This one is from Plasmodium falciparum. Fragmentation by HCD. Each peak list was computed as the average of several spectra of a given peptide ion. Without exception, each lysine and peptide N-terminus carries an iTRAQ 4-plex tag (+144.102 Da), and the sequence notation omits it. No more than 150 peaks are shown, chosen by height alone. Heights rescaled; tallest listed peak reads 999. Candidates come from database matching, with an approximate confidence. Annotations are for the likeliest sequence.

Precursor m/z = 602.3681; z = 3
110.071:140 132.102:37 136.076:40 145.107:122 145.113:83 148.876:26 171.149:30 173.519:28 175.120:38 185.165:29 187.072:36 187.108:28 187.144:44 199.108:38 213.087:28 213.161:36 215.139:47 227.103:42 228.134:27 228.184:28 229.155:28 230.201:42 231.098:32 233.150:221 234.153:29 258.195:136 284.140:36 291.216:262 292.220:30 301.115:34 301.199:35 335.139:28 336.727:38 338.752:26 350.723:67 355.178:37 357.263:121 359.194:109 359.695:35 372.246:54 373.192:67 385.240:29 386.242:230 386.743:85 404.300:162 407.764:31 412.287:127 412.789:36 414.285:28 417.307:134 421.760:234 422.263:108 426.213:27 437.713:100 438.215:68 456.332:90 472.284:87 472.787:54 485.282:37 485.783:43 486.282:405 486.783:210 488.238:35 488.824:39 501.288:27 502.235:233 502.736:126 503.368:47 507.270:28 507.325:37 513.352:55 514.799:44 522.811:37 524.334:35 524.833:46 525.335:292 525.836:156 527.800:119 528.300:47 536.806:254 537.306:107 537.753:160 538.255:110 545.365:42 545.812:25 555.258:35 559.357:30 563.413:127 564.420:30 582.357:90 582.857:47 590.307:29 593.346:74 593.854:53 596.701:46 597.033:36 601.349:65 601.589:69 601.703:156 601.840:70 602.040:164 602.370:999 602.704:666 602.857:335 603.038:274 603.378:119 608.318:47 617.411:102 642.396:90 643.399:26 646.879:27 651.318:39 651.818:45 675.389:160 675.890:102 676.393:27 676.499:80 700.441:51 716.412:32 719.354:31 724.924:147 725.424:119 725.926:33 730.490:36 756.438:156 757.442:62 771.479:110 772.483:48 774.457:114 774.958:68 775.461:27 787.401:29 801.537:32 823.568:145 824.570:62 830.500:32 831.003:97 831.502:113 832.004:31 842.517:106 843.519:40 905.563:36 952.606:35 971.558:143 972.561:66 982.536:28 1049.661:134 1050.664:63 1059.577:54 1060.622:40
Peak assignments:
145.107  intact tag
230.201  a1
258.195  b1
291.216  y1
292.220  y1 13C
301.115  GEN internal
338.752  y3^2
357.263  b2
412.287  y4^2
412.789  y4^2 13C
456.332  b3
513.352  b4
525.335  y6^2
525.836  y6^2 13C
563.413  y2
564.420  y2 13C
582.357  y7^2
582.857  y7^2 13C
602.370  prec^3
602.704  prec^3 13C
603.038  prec^3 13C2
603.378  prec^3 13C3
642.396  b5
643.399  b5 13C
646.879  y8^2
675.389  y9^2
675.890  y9^2 13C
676.393  y9^2 13C2
676.499  y3
716.412  y10-NH3^2
724.924  y10^2
725.424  y10^2 13C
725.926  y10^2 13C2
756.438  b6
757.442  b6 13C
774.457  y11^2
774.958  y11^2 13C
775.461  y11^2 13C2
823.568  y4
824.570  y4 13C
952.606  y5
982.536  b8
1049.661  y6
1050.664  y6 13C
Interpretation: LVVGENPEFIKK
Estimated probability: 0.99
Elemental formula: C76[13C]9H141N18[15N]3O21